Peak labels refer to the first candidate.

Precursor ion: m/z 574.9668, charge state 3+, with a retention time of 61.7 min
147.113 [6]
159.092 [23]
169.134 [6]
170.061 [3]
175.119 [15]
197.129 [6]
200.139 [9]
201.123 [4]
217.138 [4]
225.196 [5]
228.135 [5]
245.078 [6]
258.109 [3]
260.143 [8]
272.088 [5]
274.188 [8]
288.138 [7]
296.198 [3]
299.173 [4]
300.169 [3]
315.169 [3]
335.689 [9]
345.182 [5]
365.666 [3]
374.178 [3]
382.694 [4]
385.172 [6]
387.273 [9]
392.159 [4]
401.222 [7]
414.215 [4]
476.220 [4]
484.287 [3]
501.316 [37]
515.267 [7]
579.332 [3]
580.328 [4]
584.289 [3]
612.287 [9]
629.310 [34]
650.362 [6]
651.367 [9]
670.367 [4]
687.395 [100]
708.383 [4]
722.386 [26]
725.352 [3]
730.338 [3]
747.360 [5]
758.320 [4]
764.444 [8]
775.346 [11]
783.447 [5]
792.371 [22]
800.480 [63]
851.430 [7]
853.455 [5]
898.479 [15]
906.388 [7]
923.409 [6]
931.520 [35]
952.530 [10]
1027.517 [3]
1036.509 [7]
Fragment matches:
* 159.092 = imm. W
* 175.119 = y1
* 200.139 = int(LN-CO)
* 228.135 = int(LN)
* 260.143 = a2
* 274.188 = y2
* 288.138 = b2
* 300.169 = int(IW)
* 335.689 = y5-NH3++
* 387.273 = y3
* 392.159 = int(NNY)
* 401.222 = b3
* 414.215 = int(IWN)
* 484.287 = y4-NH3
* 501.316 = y4
* 515.267 = b4
* 612.287 = b5-NH3
* 629.310 = b5
* 670.367 = y5-NH3
* 687.395 = y5
* 775.346 = b6-NH3
* 783.447 = y6-NH3
* 792.371 = b6
* 800.480 = y6
* 906.388 = b7-NH3
* 923.409 = b7
* 931.520 = y7
Candidate peptides: {"C(+71.04)LLNNYMIWNLVR": 0.75}

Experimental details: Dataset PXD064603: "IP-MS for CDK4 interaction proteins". Organism: Homo sapiens. Conditions of this sample: strain: HEK-293T; material: cells; genotype: Flag-CDK4 overexpression; treatment: anti-Flag immunoprecipitation; time: 48 h after transfection; extract: Flag M2-agarose pull-down, SDS-PAGE. Digestion of the proteins employed trypsin. These are HCD spectra acquired on Orbitrap Fusion Lumos.